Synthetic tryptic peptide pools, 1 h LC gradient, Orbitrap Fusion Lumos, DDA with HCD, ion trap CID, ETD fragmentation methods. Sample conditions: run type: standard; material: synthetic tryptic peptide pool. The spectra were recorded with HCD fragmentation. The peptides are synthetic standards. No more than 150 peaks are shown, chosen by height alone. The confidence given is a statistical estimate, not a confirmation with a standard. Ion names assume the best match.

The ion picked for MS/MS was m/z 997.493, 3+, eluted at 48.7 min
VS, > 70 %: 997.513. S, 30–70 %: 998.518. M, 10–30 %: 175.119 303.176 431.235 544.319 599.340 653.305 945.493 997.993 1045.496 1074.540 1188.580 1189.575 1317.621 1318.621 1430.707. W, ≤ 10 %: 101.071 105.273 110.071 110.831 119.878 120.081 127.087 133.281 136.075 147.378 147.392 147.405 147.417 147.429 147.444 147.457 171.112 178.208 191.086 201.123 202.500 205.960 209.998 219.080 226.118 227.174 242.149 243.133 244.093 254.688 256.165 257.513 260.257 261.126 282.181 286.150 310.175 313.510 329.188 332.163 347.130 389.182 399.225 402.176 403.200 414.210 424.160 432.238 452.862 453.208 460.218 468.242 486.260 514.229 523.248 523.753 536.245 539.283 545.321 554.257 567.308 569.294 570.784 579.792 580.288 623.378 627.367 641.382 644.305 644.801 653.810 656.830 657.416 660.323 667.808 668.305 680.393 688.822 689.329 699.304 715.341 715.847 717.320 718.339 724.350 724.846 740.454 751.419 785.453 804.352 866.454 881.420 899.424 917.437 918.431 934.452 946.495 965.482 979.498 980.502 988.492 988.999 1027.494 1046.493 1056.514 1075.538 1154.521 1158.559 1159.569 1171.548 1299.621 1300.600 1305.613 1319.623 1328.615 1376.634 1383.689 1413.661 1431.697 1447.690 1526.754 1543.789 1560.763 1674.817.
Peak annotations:
m/z 175.12: y1
m/z 303.18: y2
m/z 431.24: y3
m/z 544.32: y4
m/z 785.45: y6
m/z 945.49: y7
m/z 1074.54: y8
m/z 1188.58: y9
m/z 1317.62: y10
m/z 1430.71: y11
m/z 1543.79: y12
m/z 201.12: b2
m/z 453.21: b4
m/z 554.26: b5
m/z 717.32: b6
m/z 804.35: b7
m/z 917.44: b8
m/z 1045.50: b9
m/z 523.25: b9++
m/z 579.79: b10++
m/z 1305.61: b11
m/z 653.31: b11++
m/z 1376.63: b12
m/z 688.82: b12++
m/z 1447.69: b13
m/z 724.35: b13++
m/z 1560.76: b14
m/z 286.15: y2-NH3
m/z 414.21: y3-NH3
m/z 1056.51: y8-H2O
m/z 1171.55: y9-NH3
m/z 1299.62: y10-H2O
m/z 1300.60: y10-NH3
m/z 1413.66: y11-NH3
m/z 1526.75: y12-NH3
m/z 536.25: b5-H2O
m/z 699.30: b6-H2O
m/z 899.42: b8-H2O
m/z 1027.49: b9-H2O
m/z 570.78: b10-H2O++
m/z 644.31: b11-H2O++
m/z 644.80: b11-NH3++
m/z 1383.69: b13-CH4SO
m/z 715.34: b13-H2O++
m/z 689.33: a6
m/z 191.09: int M[+15.9949]A-CO
m/z 219.08: int M[+15.9949]A
m/z 227.17: int LL
m/z 242.15: int LQ
m/z 243.13: int LE
m/z 244.09: int EN
m/z 256.17: int AAL
m/z 261.13: int LM[+15.9949]
m/z 332.16: int LM[+15.9949]A
m/z 389.18: int QLM[+15.9949]
m/z 402.18: int C[+57.0215]QI
m/z 403.20: int LM[+15.9949]AA
m/z 460.22: int QLM[+15.9949]A
m/z 101.07: imm(Q)
m/z 110.07: imm(H)
m/z 136.08: imm(Y)
m/z 432.24: y3 13C
m/z 523.75: b9++ 13C
m/z 545.32: y4 13C
m/z 580.29: b10++ 13C
m/z 653.81: b11++ 13C
m/z 715.85: b13-H2O++ 13C
m/z 724.85: b13++ 13C
m/z 918.43: b8 13C
m/z 946.50: y7 13C
m/z 1046.49: b9 13C
m/z 1075.54: y8 13C
m/z 1189.58: y9 13C
m/z 1318.62: y10 13C
m/z 1319.62: y10 13C2
m/z 1431.70: y11 13C
Peptide candidates:
* LSHDTYSLQLM[+15.9949]AALLENEC[+57.0215]QILQQR (99%)
Modified residues: oxidation on M11 and carbamidomethylation on C19 | Chemical formula: C127H208N36O43S2 | Explained intensity: 60% | Cleavages seen: 21 of 24 | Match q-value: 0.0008 | Observed mass: 2989.457 Da | Residues the ladder does not order: L1-S2, H3-D4, Q20-I21